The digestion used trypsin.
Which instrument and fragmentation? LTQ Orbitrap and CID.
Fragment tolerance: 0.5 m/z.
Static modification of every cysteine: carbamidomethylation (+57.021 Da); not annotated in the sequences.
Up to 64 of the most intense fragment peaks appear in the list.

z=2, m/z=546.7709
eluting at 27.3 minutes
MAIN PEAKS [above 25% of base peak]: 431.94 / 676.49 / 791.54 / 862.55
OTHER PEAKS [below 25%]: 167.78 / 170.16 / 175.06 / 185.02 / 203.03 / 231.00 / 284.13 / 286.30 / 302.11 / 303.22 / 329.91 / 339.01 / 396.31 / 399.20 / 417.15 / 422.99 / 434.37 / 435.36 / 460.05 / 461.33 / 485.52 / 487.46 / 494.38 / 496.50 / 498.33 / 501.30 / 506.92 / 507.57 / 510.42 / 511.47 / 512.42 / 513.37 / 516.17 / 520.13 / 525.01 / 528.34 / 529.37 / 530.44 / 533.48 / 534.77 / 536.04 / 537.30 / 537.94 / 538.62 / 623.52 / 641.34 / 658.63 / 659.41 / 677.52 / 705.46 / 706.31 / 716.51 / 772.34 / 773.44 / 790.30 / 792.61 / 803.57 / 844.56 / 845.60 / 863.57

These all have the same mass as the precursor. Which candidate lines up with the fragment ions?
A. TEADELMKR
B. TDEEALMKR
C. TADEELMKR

Select A (TEADELMKR). Matched ions (b and y): 16 for A, 7 for B and 10 for C.

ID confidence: 99%
Identified fragments: 431.94 (y7²⁺); 862.55 (y7); 676.49 (y5); 791.54 (y6); 863.57 (y7 isotope); 231.00 (b2); 537.94 (prec-H2O²⁺); 434.37 (y3); 496.50 (y8²⁺); 530.44 (y4-NH3); 487.46 (y8-H2O²⁺); 175.06 (y1); 203.03 (a2); 417.15 (b4); 677.52 (y5 isotope); 528.34 (b5-H2O); 303.22 (y2); 792.61 (y6 isotope); 641.34 (b6-H2O); 396.31 (y6²⁺); 302.11 (b3); 286.30 (y2-NH3); 844.56 (y7-H2O); 790.30 (b7); 772.34 (b7-H2O); 399.20 (b4-H2O); 435.36 (y3 isotope)